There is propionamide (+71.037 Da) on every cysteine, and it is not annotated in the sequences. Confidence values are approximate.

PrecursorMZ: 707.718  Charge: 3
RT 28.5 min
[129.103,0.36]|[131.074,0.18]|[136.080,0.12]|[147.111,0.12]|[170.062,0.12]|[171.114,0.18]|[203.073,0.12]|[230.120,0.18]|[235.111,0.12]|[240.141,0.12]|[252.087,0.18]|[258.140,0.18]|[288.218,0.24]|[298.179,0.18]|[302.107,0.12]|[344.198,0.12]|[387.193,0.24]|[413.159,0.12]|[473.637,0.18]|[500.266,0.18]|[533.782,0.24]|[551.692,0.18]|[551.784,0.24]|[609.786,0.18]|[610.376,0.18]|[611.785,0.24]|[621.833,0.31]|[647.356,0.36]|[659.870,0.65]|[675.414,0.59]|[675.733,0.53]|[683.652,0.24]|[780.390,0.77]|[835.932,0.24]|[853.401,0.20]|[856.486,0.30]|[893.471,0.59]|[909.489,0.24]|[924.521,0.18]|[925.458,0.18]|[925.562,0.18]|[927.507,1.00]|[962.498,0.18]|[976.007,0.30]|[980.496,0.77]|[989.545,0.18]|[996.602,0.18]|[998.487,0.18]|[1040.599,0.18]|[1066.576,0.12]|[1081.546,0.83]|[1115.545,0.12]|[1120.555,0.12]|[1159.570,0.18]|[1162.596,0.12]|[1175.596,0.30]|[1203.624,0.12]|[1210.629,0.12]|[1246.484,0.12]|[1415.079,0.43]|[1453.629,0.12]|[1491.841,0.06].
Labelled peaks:
147.111  y1
780.390  y7
893.471  y8
980.496  y9
1081.546  y10
976.007  y18++
171.114  b2
856.486  b8
927.507  b9
1040.599  b10
129.103  y1-H2O
647.356  y6-H2O
962.498  y9-H2O
909.489  b9-H2O
Top candidate: AVEKLSVEALTSLDGEFKGK
How sure: probable, 90%
Mods: none
Calculated mass: 2120.1365 Da
Bonds covered: 8 of 19
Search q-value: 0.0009
Protein: creatine kinase (ckma, A0A8C4GJ74)
Residues: 153-172
Observed mass: 2120.132 Da

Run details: Derived from Dicentrarchus labrax. Conditions of this sample: run type: pooled QC. The protein sample was treated with trypsin for digestion. Data acquired on TripleTOF 5600.